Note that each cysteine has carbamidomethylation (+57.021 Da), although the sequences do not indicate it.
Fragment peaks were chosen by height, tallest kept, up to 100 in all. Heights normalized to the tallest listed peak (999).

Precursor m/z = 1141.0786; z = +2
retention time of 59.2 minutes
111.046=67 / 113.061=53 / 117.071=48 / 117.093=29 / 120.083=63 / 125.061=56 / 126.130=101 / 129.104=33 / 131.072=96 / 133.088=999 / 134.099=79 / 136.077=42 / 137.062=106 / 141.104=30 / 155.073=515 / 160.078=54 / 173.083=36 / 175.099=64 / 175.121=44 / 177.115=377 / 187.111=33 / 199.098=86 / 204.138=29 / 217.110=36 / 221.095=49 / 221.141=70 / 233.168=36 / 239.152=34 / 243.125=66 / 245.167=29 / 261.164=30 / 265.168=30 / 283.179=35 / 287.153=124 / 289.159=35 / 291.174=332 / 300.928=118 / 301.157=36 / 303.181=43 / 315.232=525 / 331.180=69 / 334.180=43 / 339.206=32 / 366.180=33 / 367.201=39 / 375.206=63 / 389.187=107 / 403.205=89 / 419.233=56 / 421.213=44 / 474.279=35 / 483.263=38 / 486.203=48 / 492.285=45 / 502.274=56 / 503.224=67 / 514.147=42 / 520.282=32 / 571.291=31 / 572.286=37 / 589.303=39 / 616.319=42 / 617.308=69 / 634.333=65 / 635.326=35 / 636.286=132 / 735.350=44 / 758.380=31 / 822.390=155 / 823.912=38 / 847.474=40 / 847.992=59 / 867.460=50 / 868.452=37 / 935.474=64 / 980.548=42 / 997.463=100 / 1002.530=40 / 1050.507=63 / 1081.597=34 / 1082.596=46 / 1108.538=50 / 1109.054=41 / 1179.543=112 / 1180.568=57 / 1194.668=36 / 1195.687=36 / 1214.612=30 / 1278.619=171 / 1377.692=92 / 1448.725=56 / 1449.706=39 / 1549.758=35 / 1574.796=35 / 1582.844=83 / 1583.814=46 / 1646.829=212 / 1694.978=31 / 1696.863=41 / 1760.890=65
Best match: YGLSVNPTAVVEDISVGM(+15.99)EQR as its M+1 isotope, 90%
Mods: oxidation on M18 | Theoretical neutral mass: 2279.1104 Da | Observed mass: 2280.143 Da (M+1 peak)
Matched peaks: immonium Y (136.077), y1 (175.121), b2 (221.095), int. SVN (301.157), y2 (303.181), b3 (334.180), b4-H2O (403.205), b4 (421.213), a5 (492.285), b5-H2O (502.274), b5 (520.282), y5-CH4SO (572.286), b6-H2O (616.319), b6-NH3 (617.308), b6 (634.333), y5 (636.286), y6 (735.350), y7 (822.390), y15(2+) (823.912), y8 (935.474), b10 (1002.530), y9 (1050.507), y10 (1179.543), y11-CH4SO (1214.612), y11 (1278.619), y12 (1377.692), y13 (1448.725), y14 (1549.758), y15 (1646.829), y16-CH4SO (1696.863), y16 (1760.890)

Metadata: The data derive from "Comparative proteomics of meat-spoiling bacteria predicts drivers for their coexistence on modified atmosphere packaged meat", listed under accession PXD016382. Experimental condition: material: bacterial cells; medium: meat simulation medium; time: exponential growth phase. The proteins underwent trypsin digestion. Instrument used: Q Exactive HF-X. Fragmentation used: HCD.